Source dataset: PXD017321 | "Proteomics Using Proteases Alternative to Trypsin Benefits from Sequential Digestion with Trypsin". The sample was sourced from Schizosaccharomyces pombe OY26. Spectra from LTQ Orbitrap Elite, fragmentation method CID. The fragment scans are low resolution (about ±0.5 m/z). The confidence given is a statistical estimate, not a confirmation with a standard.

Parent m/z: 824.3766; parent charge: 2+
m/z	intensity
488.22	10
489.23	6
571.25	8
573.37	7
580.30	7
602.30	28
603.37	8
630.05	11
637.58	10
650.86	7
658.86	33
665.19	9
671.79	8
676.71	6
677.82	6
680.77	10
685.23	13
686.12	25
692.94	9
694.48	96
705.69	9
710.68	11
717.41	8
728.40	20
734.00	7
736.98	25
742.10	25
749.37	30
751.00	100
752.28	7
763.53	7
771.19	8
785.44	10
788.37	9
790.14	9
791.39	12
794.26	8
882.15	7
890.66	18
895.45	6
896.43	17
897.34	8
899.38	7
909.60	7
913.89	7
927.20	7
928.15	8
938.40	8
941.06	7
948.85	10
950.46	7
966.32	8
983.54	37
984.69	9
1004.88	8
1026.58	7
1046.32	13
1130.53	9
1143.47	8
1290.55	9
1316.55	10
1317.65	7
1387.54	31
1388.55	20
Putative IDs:
#1 DIEC(+57.02)FSFFNRALE, probability 99%
Modified residues: carbamidomethylation on C4
Chemical formula: C74H106N18O23S
Precursor mass error: -0.8 ppm
Matched intensity: 55%
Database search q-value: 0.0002
Organism: Schizosaccharomyces pombe
Order taken from the database: D1-E3
Marked peaks:
488.22	10	y4
489.23	6	?
571.25	8	?
573.37	7	?
580.30	7	?
602.30	28	y5
603.37	8	y5 iso1
630.05	11	?
637.58	10	?
650.86	7	?
658.86	33	b10++
665.19	9	b5
671.79	8	?
676.71	6	?
677.82	6	?
680.77	10	?
685.23	13	?
686.12	25	?
692.94	9	?
694.48	96	b11++
705.69	9	?
710.68	11	?
717.41	8	?
728.40	20	?
734.00	7	?
736.98	25	?
742.10	25	?
749.37	30	y6
751.00	100	b12++
752.28	7	b6
763.53	7	?
771.19	8	?
785.44	10	?
788.37	9	?
790.14	9	?
791.39	12	?
794.26	8	?
882.15	7	?
890.66	18	?
895.45	6	?
896.43	17	y7
897.34	8	y7 iso1
899.38	7	b7
909.60	7	?
913.89	7	?
927.20	7	?
928.15	8	?
938.40	8	?
941.06	7	?
948.85	10	?
950.46	7	?
966.32	8	?
983.54	37	y8
984.69	9	y8 iso1
1004.88	8	?
1026.58	7	?
1046.32	13	b8
1130.53	9	y9
1143.47	8	b9-NH3
1290.55	9	y10
1316.55	10	b10
1317.65	7	b10 iso1
1387.54	31	b11
1388.55	20	b11 iso1